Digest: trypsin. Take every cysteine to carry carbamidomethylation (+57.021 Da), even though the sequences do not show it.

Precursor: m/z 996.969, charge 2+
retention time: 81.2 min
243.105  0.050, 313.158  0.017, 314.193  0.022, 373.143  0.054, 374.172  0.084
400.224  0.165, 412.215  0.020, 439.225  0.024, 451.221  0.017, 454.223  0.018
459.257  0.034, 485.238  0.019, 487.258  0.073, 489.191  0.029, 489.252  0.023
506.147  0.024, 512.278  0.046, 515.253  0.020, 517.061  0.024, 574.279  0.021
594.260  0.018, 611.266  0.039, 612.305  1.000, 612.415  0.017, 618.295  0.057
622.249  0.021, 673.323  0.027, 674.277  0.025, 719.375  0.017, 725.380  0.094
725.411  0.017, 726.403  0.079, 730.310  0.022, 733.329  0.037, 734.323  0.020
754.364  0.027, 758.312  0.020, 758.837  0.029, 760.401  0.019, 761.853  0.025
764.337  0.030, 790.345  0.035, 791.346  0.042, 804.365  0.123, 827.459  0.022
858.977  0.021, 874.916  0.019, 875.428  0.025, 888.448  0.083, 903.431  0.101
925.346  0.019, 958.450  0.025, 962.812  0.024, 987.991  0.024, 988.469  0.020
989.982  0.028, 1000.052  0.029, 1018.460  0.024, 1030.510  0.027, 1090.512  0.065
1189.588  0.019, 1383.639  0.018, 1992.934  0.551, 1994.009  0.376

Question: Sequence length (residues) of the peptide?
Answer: 17 residues.

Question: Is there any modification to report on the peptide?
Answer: No, none.

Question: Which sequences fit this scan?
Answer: IMELMDAVDSYIPDPQR - confident, 99%

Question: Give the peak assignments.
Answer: 400.224 -> y3 +PQR, 515.253 -> y4 +D, 612.305 -> y5 +P, 725.380 -> y6 +I, 888.448 -> y7 +Y, 1090.512 -> y9 +DS, 1189.588 -> y10 +V, 874.916 -> y15 2+, 374.172 -> b3 +IME, 487.258 -> b4 +L, 618.295 -> b5 +M, 733.329 -> b6 +D, 804.365 -> b7 +A, 903.431 -> b8 +V, 1018.460 -> b9 +D, 958.450 -> y8-NH3, 875.428 -> a8, 988.469 -> prec-NH3 2+, 1992.934 -> prec

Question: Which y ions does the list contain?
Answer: y3, y4, y5, y6, y7, y9, y10 and y15.

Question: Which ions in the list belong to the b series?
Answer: b3, b4, b5, b6, b7, b8 and b9.